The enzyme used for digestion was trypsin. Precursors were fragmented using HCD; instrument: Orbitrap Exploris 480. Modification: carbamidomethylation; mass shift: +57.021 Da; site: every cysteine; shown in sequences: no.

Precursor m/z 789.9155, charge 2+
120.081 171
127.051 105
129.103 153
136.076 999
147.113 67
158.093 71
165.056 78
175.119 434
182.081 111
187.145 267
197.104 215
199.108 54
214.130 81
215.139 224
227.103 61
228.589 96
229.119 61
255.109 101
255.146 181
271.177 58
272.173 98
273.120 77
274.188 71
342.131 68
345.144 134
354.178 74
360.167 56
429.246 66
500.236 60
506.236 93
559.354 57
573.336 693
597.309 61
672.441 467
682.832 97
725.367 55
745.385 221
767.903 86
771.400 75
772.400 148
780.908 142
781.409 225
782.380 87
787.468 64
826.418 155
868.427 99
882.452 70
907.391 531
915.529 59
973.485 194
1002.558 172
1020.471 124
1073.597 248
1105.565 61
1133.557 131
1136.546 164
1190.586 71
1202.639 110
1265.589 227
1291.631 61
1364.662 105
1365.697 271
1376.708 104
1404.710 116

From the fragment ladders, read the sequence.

From precursor m/z 789.9155 and charge 2+, the neutral mass comes to 1577.816 Da.

Series: y; read from: C-terminus; start: water plus a proton (19.018):
y1 175.119: +156.101 = R
y(n) 559.354: +384.235 = a gap that this step does not resolve
y(n) 672.441: +113.087 = L/I
y(n) 787.468: +115.027 = D
y(n) 915.529: +128.061 = Q
y(n) 1002.558: +87.029 = S
y(n) 1073.597: +71.039 = A
y(n) 1202.639: +129.042 = E
y(n) 1365.697: +163.058 = Y
What is left from the last y ion to MH+: 213.13 = a gap that fits G + R, or N + V (order open)

b ions: N-terminus first, starting mass one proton (1.007):
b2 214.130: +213.123 = a gap that fits G + R, or N + V (order open)
b4 506.236: +292.106 = a gap that fits E + Y (order open)
b(n) 907.391: +401.155 = a gap that this step does not resolve
b(n) 1020.471: +113.080 = L/I
b(n) 1133.557: +113.086 = L/I
b(n) 1190.586: +57.029 = G
b(n) 1291.631: +101.045 = T
b(n) 1404.710: +113.079 = L/I
How far from the last b ion to MH+ minus water? 156.10 = R

Putting the steps together: (213.123 Da)YEASQDLLGTLR. This is not a full sequence. Mass does not tell L from I, so L stands for either.

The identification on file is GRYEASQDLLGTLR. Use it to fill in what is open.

GR weighs 213.123, for the gap of 213.123.
The whole peptide comes to 1577.816 Da, against 1577.816 measured.

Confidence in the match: 99%
Fragment assignments: immonium Y = 136.076 | y1-NH3 = 158.093 | y1 = 175.119 | int TL-CO = 187.145 | b2-NH3 = 197.104 | b2 = 214.130 | int TL = 215.139 | int DL = 229.119 | y2-NH3 = 271.177 | b3-NH3 = 360.167 | y4-NH3 = 429.246 | b4 = 506.236 | y5 = 559.354 | y6 = 672.441 | precursor-H2O++ = 780.908 | precursor-NH3++ = 781.409 | y7 = 787.468 | b8 = 907.391 | y8 = 915.529 | y9 = 1002.558 | b9 = 1020.471 | y10 = 1073.597 | a10 = 1105.565 | b10 = 1133.557 | b11 = 1190.586 | y11 = 1202.639 | b12 = 1291.631 | y12 = 1365.697 | b13 = 1404.710